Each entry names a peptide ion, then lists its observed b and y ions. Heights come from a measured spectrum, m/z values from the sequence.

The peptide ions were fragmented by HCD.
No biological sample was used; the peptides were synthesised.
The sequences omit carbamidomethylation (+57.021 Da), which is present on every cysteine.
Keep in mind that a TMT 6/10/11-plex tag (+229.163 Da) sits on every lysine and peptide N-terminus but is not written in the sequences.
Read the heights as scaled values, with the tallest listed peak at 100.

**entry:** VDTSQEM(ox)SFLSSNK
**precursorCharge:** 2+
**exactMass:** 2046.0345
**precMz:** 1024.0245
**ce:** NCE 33
mz[329.239] = 42 = b1
mz[376.276] = 38 = y1
mz[444.266] = 100 = b2
mz[490.319] = 25 = y2
mz[545.313] = 23 = b3
mz[577.351] = 35 = y3
mz[632.345] = 19 = b4
mz[664.383] = 56 = y4
mz[760.404] = 23 = b5
mz[777.467] = 29 = y5
mz[889.446] = 38 = b6
mz[924.535] = 23 = y6
mz[1011.567] = 25 = y7
mz[1036.482] = 6 = b7
mz[1123.514] = 4 = b8
mz[1158.603] = 4 = y8
mz[1270.582] = 4 = b9
mz[1287.645] = 4 = y9
mz[1383.666] = 6 = b10

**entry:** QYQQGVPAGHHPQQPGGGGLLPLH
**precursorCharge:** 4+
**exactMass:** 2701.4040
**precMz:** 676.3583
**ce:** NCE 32
mz[156.077] = 55 = y1
mz[269.161] = 6 = y2
mz[358.229] = 18 = b1
mz[366.214] = 65 = y3
mz[459.264] = 21 = y10^2
mz[479.298] = 12 = y4
mz[521.292] = 20 = b2
mz[590.645] = 18 = y18^3
mz[635.849] = 4 = y13^2
mz[647.329] = 5 = b16^3
mz[648.338] = 5 = b10^2
mz[649.351] = 46 = b3
mz[704.378] = 8 = y14^2
mz[716.868] = 6 = b11^2
mz[763.446] = 6 = y8
mz[772.908] = 3 = y15^2
mz[777.409] = 14 = b4
mz[801.418] = 4 = y16^2
mz[820.468] = 6 = y9
mz[829.423] = 4 = b13^2
mz[834.431] = 100 = b5
mz[836.937] = 4 = y17^2
mz[885.463] = 90 = y18^2
mz[893.453] = 7 = b14^2
mz[917.520] = 23 = y10
mz[933.499] = 27 = b6
mz[963.508] = 6 = y20^2
mz[1270.690] = 9 = y13
mz[1407.749] = 3 = y14

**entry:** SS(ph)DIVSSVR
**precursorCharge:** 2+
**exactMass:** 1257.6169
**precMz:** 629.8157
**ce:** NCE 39
mz[175.119] = 100 = y1
mz[274.187] = 11 = y2
mz[317.202] = 22 = b1
mz[361.219] = 10 = y3
mz[448.251] = 17 = y4
mz[484.201] = 2 = b2
mz[547.320] = 16 = y5
mz[599.228] = 19 = b3
mz[660.404] = 70 = y6
mz[712.312] = 18 = b4
mz[775.431] = 17 = y7
mz[811.380] = 7 = b5

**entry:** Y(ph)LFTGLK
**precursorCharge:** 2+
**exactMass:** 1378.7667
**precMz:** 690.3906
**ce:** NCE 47
mz[376.276] = 53 = y1
mz[473.200] = 100 = b1
mz[489.360] = 14 = y2
mz[546.381] = 31 = y3
mz[586.284] = 34 = b2
mz[647.429] = 20 = y4
mz[733.352] = 18 = b3
mz[794.497] = 10 = y5
mz[834.400] = 4 = b4
mz[891.422] = 7 = b5
mz[907.581] = 5 = y6
mz[1004.506] = 3 = b6

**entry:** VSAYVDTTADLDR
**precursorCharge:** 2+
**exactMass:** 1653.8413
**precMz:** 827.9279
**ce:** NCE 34
mz[175.119] = 88 = y1
mz[329.239] = 62 = b1
mz[403.230] = 100 = y3
mz[416.271] = 31 = b2
mz[487.308] = 31 = b3
mz[518.257] = 6 = y4
mz[589.294] = 6 = y5
mz[650.371] = 38 = b4
mz[690.342] = 6 = y6
mz[749.440] = 31 = b5
mz[791.389] = 81 = y7
mz[864.466] = 75 = b6
mz[906.416] = 12 = y8
mz[965.514] = 12 = b7
mz[1005.485] = 12 = y9
mz[1168.548] = 12 = y10
mz[1239.585] = 12 = y11
mz[1252.626] = 38 = b10
mz[1326.617] = 56 = y12
mz[1480.737] = 19 = b12

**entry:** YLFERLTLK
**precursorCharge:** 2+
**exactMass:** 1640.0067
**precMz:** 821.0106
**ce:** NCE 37
mz[376.276] = 100 = y1
mz[393.234] = 70 = b1
mz[430.300] = 39 = y5^2
mz[469.768] = 4 = b5^2
mz[489.360] = 31 = y2
mz[494.821] = 7 = y6^2
mz[506.318] = 49 = b2
mz[568.355] = 10 = y7^2
mz[576.834] = 4 = b7^2
mz[590.407] = 31 = y3
mz[624.898] = 11 = y8^2
mz[633.376] = 9 = b8^2
mz[653.386] = 26 = b3
mz[703.492] = 32 = y4
mz[782.429] = 32 = b4
mz[859.593] = 18 = y5
mz[938.530] = 16 = b5
mz[988.635] = 8 = y6
mz[1152.661] = 9 = b7
mz[1248.788] = 27 = y8
mz[1265.745] = 15 = b8

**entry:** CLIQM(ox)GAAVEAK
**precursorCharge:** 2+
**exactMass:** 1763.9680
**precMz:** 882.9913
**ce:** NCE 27
mz[376.276] = 49 = y1
mz[390.201] = 54 = b1
mz[447.313] = 77 = y2
mz[503.285] = 66 = b2
mz[576.355] = 53 = y3
mz[616.369] = 100 = b3
mz[675.424] = 27 = y4
mz[688.394] = 2 = y11^2
mz[744.428] = 55 = b4
mz[746.461] = 30 = y5
mz[817.498] = 14 = y6
mz[891.463] = 24 = b5
mz[948.484] = 4 = b6
mz[1019.522] = 13 = b7
mz[1021.555] = 18 = y8
mz[1090.559] = 13 = b8
mz[1149.614] = 25 = y9
mz[1189.627] = 17 = b9
mz[1262.698] = 11 = y10
mz[1318.670] = 17 = b10
mz[1375.782] = 5 = y11
mz[1389.707] = 6 = b11

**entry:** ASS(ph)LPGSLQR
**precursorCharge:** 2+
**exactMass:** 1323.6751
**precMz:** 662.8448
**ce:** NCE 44
mz[175.119] = 100 = y1
mz[301.207] = 58 = b1
mz[303.178] = 13 = y2
mz[329.188] = 2 = y6^2
mz[388.239] = 24 = b2
mz[416.262] = 6 = y3
mz[503.294] = 5 = y4
mz[657.368] = 47 = y6
mz[770.452] = 13 = y7

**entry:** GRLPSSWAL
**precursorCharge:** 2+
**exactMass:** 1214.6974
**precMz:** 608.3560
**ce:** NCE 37
mz[132.102] = 37 = y1
mz[203.139] = 46 = y2
mz[287.192] = 3 = b1
mz[327.218] = 4 = b4^2
mz[370.734] = 14 = b5^2
mz[389.218] = 5 = y3
mz[414.250] = 59 = b6^2
mz[443.293] = 25 = b2
mz[507.290] = 100 = b7^2
mz[542.809] = 90 = b8^2
mz[556.377] = 9 = b3
mz[660.335] = 11 = y6
mz[740.462] = 4 = b5
mz[773.419] = 3 = y7
mz[827.494] = 23 = b6
mz[1013.573] = 11 = b7
mz[1084.610] = 5 = b8

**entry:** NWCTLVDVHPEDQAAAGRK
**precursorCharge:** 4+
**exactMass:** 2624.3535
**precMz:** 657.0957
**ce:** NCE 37
mz[344.213] = 4 = b1
mz[376.276] = 4 = y1
mz[401.758] = 1 = y6^2
mz[424.568] = 4 = y10^3
mz[465.788] = 15 = y7^2
mz[470.255] = 8 = y11^3
mz[503.277] = 2 = y12^3
mz[523.301] = 7 = y8^2
mz[530.292] = 3 = b2
mz[587.823] = 5 = y9^2
mz[636.349] = 100 = y10^2
mz[677.842] = 2 = b9^2
mz[690.323] = 4 = b3
mz[704.878] = 7 = y11^2
mz[754.413] = 2 = y12^2
mz[791.371] = 9 = b4
mz[811.926] = 4 = y13^2
mz[861.460] = 2 = y14^2
mz[904.455] = 6 = b5
mz[1003.523] = 2 = b6
mz[1118.550] = 13 = b7
mz[1217.619] = 4 = b8
mz[1271.691] = 2 = y10

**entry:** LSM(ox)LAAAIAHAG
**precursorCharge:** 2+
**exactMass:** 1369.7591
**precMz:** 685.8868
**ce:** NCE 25
mz[284.135] = 32 = y3
mz[343.254] = 3 = b1
mz[355.172] = 17 = y4
mz[468.257] = 3 = y5
mz[539.294] = 2 = y6
mz[610.331] = 2 = y7
mz[612.852] = 79 = b10^2
mz[648.371] = 100 = b11^2
mz[690.406] = 1 = b4
mz[761.443] = 3 = b5
mz[832.480] = 4 = b6
mz[903.517] = 12 = b7
mz[1016.601] = 14 = b8
mz[1028.519] = 2 = y11
mz[1087.638] = 33 = b9

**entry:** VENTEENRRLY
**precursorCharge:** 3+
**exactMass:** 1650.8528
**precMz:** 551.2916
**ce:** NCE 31
mz[182.081] = 22 = y1
mz[295.165] = 4 = y2
mz[329.239] = 22 = b1
mz[361.209] = 100 = y5^2
mz[425.730] = 52 = y6^2
mz[451.266] = 12 = y3
mz[458.281] = 42 = b2
mz[572.324] = 65 = b3
mz[597.797] = 31 = y9^2
mz[601.304] = 6 = b8^2
mz[662.318] = 26 = y10^2
mz[673.372] = 44 = b4
mz[802.414] = 57 = b5
mz[931.457] = 51 = b6